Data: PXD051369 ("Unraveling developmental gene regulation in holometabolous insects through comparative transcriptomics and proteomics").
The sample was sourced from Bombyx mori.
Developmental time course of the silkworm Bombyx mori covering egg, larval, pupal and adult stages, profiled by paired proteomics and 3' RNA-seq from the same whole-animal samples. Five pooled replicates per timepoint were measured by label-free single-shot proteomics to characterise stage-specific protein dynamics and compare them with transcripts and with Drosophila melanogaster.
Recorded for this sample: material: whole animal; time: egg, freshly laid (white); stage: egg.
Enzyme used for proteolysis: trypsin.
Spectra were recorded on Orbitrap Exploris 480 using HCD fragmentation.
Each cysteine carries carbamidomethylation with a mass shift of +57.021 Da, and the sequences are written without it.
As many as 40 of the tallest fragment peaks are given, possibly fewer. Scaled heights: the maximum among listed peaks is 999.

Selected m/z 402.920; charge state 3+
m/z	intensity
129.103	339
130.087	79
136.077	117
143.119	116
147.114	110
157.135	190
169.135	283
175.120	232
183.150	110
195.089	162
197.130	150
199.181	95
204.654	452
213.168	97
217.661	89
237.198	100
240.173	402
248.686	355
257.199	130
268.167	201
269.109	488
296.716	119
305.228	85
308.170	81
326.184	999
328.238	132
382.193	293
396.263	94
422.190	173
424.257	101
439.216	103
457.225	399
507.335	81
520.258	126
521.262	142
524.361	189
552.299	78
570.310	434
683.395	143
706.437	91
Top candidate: KKPVALLMHGL
Confidence in the match: 99%
PTMs: none; Theoretical neutral mass: 1205.7318 Da; Intensity explained: 47%; From protein: Egg-specific protein (693022, Q17219); Species: Bombyx mori; Specificity: one end was not made by the enzyme
Identified fragments:
  129.103 b(2)²⁺
  240.173 b(2)-NH3
  257.199 b(2)
  268.167 internal PVA
  326.184 y(3)
  382.193 internal LMH
  396.263 internal KPVA
  439.216 y(4)-H2O
  457.225 y(4)
  507.335 b(5)-NH3
  524.361 b(5)
  570.310 y(5)
  683.395 y(6)